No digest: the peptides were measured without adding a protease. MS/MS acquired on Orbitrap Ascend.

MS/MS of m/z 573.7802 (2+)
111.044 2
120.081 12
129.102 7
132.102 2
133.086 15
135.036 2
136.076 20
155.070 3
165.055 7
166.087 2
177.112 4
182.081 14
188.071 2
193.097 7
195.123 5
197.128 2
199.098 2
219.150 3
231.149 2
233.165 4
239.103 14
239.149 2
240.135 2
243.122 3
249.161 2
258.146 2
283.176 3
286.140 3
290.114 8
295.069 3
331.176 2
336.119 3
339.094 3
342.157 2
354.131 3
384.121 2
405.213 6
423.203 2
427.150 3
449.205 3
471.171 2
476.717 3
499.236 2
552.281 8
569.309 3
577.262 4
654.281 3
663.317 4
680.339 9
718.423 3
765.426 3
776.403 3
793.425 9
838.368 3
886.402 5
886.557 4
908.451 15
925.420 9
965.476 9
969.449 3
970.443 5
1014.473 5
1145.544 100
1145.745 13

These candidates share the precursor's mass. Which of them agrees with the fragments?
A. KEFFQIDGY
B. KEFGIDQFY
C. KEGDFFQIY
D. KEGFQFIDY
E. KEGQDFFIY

Best fit: A

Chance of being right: 0.99
Ions assigned:
imm F 120.08
imm Y 136.08
y1 182.08
y2 239.10
b2-H2O 240.14
b2 258.15
internal-IDG 286.14
y3-H2O 336.12
y3 354.13
b3 405.21
internal-FFQ 423.20
y4-H2O 449.21
b4 552.28
y5-H2O 577.26
b5-NH3 663.32
b5 680.34
a6 765.43
b6-NH3 776.40
b6 793.43
b7 908.45
b8 965.48